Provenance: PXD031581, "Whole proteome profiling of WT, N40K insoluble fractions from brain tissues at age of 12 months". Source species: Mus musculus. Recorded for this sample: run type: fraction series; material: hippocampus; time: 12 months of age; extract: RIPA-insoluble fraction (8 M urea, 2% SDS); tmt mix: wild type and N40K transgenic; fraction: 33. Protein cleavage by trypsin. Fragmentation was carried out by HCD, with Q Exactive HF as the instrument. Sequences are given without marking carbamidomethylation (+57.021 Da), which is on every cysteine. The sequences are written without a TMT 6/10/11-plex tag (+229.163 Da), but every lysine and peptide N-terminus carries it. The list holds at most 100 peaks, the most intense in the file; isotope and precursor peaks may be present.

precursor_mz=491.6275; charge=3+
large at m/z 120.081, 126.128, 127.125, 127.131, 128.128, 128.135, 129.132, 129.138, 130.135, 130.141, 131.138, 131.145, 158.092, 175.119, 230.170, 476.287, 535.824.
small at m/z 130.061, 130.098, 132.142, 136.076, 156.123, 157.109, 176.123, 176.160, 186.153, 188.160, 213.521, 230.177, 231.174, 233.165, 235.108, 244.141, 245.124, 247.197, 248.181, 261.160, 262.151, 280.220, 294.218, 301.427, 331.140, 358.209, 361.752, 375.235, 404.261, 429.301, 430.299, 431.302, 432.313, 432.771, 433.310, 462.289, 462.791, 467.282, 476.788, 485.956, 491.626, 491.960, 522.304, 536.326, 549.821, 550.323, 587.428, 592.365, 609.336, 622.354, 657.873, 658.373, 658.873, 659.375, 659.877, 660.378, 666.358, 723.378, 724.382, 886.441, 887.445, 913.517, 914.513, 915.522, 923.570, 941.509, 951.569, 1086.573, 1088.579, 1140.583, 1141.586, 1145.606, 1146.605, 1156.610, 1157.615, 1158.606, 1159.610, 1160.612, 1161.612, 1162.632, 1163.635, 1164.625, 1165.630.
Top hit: KYGGSFLSR
ID confidence: 99%
Alternative assignments: none
Elemental formula: C62[13C]8H111N15[15N]2O17
Share of listed intensity explained: 77%
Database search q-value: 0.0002
Measured neutral mass: 1471.861 Da
Order not shown by the fragments: none
Marked peaks:
- 120.081: imm(F)
- 126.128: reporter
- 127.125: reporter
- 127.131: reporter
- 128.128: reporter
- 128.135: reporter
- 129.132: reporter
- 129.138: reporter
- 130.135: reporter
- 130.141: reporter
- 131.138: reporter
- 131.145: reporter
- 132.142: reporter isotope
- 136.076: imm(Y)
- 157.109: y1-H2O
- 158.092: y1-NH3
- 175.119: y1
- 176.123: y1 isotope
- 230.170: whole tag
- 231.174: whole tag isotope
- 233.165: internal FL-CO
- 235.108: internal SF
- 244.141: y2-H2O
- 245.124: y2-NH3
- 261.160: internal FL
- 262.151: y2
- 294.218: b1++
- 358.209: y3-NH3
- 375.235: y3
- 404.261: b3++
- 432.771: b4++
- 467.282: b5-H2O++
- 476.287: b5++
- 476.788: b5++ isotope
- 491.626: prec+++
- 491.960: prec+++ isotope
- 522.304: y4
- 549.821: b6++
- 550.323: b6++ isotope
- 587.428: b1
- 609.336: y5
- 666.358: y6
- 723.378: y7
- 724.382: y7 isotope
- 886.441: y8
- 887.445: y8 isotope
- 923.570: a5
- 951.569: b5